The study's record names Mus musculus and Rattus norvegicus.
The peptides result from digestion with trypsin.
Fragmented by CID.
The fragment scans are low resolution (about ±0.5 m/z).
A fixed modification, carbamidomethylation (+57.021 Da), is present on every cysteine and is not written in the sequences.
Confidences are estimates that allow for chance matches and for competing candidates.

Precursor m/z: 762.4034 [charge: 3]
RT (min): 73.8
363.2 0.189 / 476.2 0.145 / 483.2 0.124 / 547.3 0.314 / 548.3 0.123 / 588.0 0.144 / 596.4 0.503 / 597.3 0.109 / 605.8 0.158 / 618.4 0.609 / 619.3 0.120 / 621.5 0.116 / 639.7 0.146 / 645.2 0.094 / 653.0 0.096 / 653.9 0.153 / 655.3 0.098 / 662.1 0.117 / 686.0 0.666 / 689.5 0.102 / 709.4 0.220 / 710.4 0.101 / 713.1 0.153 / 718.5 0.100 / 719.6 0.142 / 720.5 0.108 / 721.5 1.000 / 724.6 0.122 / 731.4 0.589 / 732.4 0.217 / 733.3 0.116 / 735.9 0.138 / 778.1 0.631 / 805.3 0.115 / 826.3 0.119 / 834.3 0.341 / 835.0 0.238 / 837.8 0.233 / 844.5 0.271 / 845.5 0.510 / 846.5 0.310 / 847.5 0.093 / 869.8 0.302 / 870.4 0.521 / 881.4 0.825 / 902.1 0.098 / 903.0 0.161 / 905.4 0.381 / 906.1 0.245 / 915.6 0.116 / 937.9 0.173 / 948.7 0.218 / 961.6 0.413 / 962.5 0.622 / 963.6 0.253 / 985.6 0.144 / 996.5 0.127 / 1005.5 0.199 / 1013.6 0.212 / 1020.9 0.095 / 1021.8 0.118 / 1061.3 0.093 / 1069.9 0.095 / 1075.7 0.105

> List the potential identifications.
(pyro)-QLEEILEM(ox)KQEALLAAISEK
Confidence: 0.99
Lower-ranked matches: n/a

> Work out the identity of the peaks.
363.2 is y3; 476.2 is y4; 483.2 is b4; 547.3 is y5; 548.3 is y5 13C; 596.4 is b5; 597.3 is b5 13C; 618.4 is y6; 619.3 is y6 13C; 621.5 is b10++; 686.0 is b11++; 709.4 is b6; 710.4 is b6 13C; 721.5 is b12++; 724.6 is y13++; 731.4 is y7; 732.4 is y7 13C; 778.1 is b13++; 834.3 is b14++; 844.5 is y8; 845.5 is y15++; 870.4 is b15++; 902.1 is y16++; 905.4 is b16++; 915.6 is y9; 1005.5 is b18++

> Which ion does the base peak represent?
The signal at m/z 721.5 corresponds to b12++, namely the first 12 residues (QLEEILEMKQEA), charge 2+.